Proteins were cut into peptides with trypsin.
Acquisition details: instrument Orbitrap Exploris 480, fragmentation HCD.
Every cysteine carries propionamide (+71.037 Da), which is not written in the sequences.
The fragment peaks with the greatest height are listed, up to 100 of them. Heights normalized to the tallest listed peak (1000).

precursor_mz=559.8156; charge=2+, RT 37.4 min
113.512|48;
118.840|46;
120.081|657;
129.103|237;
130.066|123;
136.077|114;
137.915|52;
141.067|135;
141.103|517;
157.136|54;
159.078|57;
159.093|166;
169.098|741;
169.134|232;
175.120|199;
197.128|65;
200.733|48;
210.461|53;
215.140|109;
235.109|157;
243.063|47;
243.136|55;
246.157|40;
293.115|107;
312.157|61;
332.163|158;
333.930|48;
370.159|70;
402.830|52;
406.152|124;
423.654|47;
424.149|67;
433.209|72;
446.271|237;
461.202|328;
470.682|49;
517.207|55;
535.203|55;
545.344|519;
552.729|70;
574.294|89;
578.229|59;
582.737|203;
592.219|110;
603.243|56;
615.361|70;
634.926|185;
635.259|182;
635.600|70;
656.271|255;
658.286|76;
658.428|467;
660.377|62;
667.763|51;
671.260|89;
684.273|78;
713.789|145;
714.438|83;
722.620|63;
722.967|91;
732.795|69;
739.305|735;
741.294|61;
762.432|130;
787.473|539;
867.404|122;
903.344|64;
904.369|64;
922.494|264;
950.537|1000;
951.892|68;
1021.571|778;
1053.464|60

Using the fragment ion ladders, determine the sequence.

The precursor, m/z 559.8156 with charge state 2+, has neutral mass 1117.617 Da.

y ions: C-terminus first, starting mass water plus a proton (19.018):
y1 175.120: +156.102 = R
y2 246.157: +71.037 = A
y4 446.271: +200.114 = a gap (could be L/I + S, or T + V, in either order)
y5 545.344: +99.073 = V
y6 658.428: +113.084 = L/I
y7 787.473: +129.045 = E
y8 950.537: +163.064 = Y
y9 1021.571: +71.034 = A
What remains between the final y ion and the whole peptide (MH+)? 97.05 = P

Here is the b series, read from the N-terminus and starting from a proton (1.007):
b2 169.098: +168.091 = a gap (could be A + P, in either order)
b3 332.163: +163.065 = Y
b4 461.202: +129.039 = E
b5 574.294: +113.092 = L/I

From these steps alone: PAYELV<gap 200.114>AR. L stands for leucine or isoleucine, which have the same mass.

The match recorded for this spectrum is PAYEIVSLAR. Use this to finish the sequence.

200.114 = SL (calculated 200.116)
Peptide mass: 1117.613 Da (calculated).

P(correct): 99%
Fragment matches:
ion	m/z
y8	950.54
y9	1021.57
b2	169.10
y7	787.47
y5	545.34
a2	141.10
y6	658.43
b4	461.20
y4	446.27
y1	175.12
b3	332.16
AY internal	235.11
immonium Y	136.08
EI-CO internal	215.14
YE internal	293.12
b5	574.29
a4	433.21
EI internal	243.14
y2	246.16